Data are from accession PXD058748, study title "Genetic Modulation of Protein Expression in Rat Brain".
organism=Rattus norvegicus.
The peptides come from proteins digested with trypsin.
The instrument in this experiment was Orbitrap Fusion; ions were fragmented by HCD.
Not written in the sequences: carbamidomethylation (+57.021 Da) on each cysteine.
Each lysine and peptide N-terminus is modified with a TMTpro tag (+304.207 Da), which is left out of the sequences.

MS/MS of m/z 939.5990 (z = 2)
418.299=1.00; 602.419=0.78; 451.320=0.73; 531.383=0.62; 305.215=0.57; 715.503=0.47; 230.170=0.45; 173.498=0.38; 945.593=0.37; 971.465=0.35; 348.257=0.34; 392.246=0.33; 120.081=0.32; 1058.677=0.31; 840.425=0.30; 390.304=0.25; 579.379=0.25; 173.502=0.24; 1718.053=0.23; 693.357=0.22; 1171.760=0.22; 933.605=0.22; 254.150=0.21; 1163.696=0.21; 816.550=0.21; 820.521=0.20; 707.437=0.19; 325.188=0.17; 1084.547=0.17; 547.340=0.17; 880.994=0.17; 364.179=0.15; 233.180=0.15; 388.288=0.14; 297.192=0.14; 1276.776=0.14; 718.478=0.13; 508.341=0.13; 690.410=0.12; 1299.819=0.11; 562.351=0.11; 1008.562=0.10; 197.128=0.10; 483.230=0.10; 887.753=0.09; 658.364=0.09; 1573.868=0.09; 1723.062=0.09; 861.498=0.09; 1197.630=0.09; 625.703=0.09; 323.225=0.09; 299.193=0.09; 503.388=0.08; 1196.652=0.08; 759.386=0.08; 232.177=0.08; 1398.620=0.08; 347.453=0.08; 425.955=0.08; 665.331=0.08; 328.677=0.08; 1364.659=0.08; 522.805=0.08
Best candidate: LLAITELLQQK
Posterior probability: 99%
Competing matches: none in contention
Calculated monoisotopic mass: 1877.1847 Da
Error: -0.7 ppm
Bond coverage: 10 of 10
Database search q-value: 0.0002
From protein: Ras GTPase-activating protein 1 (Rasa1, P50904)
Residues: 1017-1027
Protein's organism: Rattus norvegicus
Neutral mass: 1877.183 Da
Marked peaks: 305.215 intact tag; 390.304 a1+; 418.299 b1+; 451.320 y1+; 503.388 a2+; 531.383 b2+; 562.351 y2-NH3+; 579.379 y2+; 602.419 b3+; 690.410 y3-NH3+; 707.437 y3+; 715.503 b4+; 816.550 b5+; 820.521 y4+; 933.605 y5+; 945.593 b6+; 1058.677 b7+; 1163.696 y7+; 1171.760 b8+; 1276.776 y8+; 1299.819 b9+